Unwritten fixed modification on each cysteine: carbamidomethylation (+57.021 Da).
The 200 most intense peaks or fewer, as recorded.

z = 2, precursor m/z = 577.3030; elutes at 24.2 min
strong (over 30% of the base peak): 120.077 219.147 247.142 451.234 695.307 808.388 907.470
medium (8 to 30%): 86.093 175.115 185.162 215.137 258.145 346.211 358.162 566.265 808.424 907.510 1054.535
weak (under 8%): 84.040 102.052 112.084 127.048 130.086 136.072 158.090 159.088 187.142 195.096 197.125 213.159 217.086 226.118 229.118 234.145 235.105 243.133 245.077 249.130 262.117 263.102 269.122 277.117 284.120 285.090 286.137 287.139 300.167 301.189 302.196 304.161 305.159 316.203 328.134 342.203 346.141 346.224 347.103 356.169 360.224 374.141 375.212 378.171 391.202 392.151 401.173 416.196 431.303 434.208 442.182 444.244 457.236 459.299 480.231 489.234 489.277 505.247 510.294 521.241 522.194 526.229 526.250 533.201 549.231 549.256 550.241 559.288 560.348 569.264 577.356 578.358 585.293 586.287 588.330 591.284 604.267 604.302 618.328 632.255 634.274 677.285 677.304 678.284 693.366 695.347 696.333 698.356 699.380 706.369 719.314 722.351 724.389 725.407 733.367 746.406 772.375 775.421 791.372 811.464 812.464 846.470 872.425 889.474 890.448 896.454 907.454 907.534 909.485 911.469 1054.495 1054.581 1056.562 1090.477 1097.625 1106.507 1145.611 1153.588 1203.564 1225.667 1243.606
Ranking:
1. VFVLEDFER - very strong
Modified residues: none
Calculated monoisotopic mass: 1152.5815 Da
Cleavages seen: 7 of 8
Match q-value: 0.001
Order not fixed by the main ion series: E8-R9
What each peak is: 219.15: a2 | 808.39: y6 | 247.14: b2 | 695.31: y5 | 451.23: y3 | 566.27: y4 | 346.21: b3 | 1054.54: y8 | 86.09: Imm-L/I | 358.16: internal LED | 1153.59: parent | 245.08: internal ED | 434.21: y3-NH3 | 287.14: y2-NH3 | 677.29: y5-H2O | 304.16: y2 | 342.20: internal VLE | 243.13: internal LE | 459.30: b4 | 907.45: y7 | 791.37: y6-NH3 | 263.10: internal DF | 431.30: a4 | 549.23: y4-NH3 | 158.09: y1-NH3 | 588.33: b5 | 890.45: y7-NH3 | 560.35: a5 | 489.28: internal FVLE | 678.28: y5-H2O isotope

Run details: The sample was taken from Schistosoma haematobium. Conditions of this sample: run type: fraction series; strain: Egyptian strain; extract: OFFGEL fraction, trypsin digest; fraction: 3. The proteins had been digested by trypsin. The mass spectrometer was TripleTOF 5600.